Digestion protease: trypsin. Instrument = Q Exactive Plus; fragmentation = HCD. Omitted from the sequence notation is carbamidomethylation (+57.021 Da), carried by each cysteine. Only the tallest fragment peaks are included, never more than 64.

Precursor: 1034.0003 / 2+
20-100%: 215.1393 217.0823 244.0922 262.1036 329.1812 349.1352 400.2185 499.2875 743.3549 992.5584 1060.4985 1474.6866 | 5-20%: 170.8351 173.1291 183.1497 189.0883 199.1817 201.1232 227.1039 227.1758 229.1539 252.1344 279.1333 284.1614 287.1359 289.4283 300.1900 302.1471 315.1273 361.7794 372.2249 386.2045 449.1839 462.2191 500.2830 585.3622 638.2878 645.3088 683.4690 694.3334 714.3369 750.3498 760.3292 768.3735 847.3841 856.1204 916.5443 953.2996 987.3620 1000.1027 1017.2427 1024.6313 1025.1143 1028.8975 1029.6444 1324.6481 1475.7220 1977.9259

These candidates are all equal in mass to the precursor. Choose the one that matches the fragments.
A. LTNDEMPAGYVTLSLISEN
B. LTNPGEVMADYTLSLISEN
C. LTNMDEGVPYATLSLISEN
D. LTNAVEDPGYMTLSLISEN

The peptide is LTNAVEDPGYMTLSLISEN (D). The b and y ions that match come to 5 for A, 5 for B, 5 for C and 10 for D.

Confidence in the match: 99%
Labelled peaks:
262.1036: y(2)
349.1352: y(3)
462.2191: y(4)
1324.6481: y(12)
215.1393: b(2)
329.1812: b(3)
400.2185: b(4)
499.2875: b(5)
743.3549: b(7)
1060.4985: b(10)
244.0922: y(2)-H2O
645.3088: y(6)-NH3
1474.6866: b(14)-H2O
372.2249: a(4)
287.1359: internal TNA
386.2045: internal TNAV
449.1839: internal PGYM